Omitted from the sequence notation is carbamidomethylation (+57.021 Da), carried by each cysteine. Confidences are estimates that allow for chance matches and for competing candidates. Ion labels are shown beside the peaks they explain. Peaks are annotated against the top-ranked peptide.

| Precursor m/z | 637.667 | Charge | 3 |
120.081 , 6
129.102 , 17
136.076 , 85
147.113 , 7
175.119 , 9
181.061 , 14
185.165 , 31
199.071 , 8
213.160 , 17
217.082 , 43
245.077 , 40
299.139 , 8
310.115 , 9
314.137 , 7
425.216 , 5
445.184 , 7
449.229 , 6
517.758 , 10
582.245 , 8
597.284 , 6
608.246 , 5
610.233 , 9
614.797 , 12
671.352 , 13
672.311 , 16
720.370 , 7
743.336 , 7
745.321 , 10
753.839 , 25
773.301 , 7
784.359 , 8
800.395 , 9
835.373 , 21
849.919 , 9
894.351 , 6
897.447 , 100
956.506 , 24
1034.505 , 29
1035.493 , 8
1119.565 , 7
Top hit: unidentified
Observed mass: 1909.979 Da

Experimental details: Cleavage enzyme: trypsin. Data acquired on Q Exactive HF.